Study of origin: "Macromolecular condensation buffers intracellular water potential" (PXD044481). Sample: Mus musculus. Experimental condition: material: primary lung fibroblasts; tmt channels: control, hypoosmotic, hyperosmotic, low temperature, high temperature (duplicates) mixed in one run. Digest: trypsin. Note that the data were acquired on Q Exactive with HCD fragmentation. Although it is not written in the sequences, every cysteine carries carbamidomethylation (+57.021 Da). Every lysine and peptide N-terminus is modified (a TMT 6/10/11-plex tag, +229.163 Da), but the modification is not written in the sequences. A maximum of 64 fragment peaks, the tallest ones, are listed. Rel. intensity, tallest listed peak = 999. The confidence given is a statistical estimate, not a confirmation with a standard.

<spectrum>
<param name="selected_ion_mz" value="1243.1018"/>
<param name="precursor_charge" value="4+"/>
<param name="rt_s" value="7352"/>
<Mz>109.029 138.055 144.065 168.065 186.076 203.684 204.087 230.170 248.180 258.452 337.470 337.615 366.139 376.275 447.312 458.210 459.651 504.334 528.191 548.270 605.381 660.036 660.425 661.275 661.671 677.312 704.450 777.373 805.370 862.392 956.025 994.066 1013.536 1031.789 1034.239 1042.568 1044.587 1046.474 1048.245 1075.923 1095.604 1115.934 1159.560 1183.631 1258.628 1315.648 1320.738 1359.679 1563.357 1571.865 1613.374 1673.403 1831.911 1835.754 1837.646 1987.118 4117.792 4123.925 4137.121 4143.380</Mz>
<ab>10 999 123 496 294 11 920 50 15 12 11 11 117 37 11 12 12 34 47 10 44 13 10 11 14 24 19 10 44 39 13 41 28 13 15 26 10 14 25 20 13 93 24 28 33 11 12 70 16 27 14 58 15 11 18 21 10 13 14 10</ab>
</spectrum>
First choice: GTCEQGPSIVTPPKDIWN(HexNAc5Hex5)VTGAK isolated at M+1
Conf.: 90%
Modified residues: an N-glycan of composition HexNAc5Hex5 on N18; Molecular formula: C201[13C]12H346N37[15N]3O91S; Monoisotopic mass: 4967.3711 Da; Cleavages seen: 15 of 22; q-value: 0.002; From protein: Insulin-like growth factor-binding protein 7 (Igfbp7, Q61581); Residues: 153-175; Organism: Mus musculus; Precursor neutral mass: 4968.378 Da (M+1 peak)
Marked peaks: 138.06 (oxonium HexNAc fragment), 204.09 (oxonium HexNAc), 168.07 (oxonium HexNAc-2H2O), 186.08 (oxonium HexNAc-H2O), 144.07 (oxonium HexNAc fragment), 366.14 (oxonium HexHexNAc), 1115.93 (Y1+++), 1359.68 (b11), 1673.40 (Y1++), 230.17 (tag ion), 528.19 (oxonium Hex2HexNAc), 805.37 (b5), 605.38 (y4), 862.39 (b6), 376.28 (y1), 504.33 (y3), 1258.63 (b10), 1183.63 (Y2+++), 1013.54 (b15++), 1571.87 (Y0++), 1048.25 (Y0+++), 1159.56 (b9), 677.31 (b4), 704.45 (y5), 1046.47 (b8), 956.03 (b14++), 447.31 (y2), 777.37 (a5), 548.27 (b3)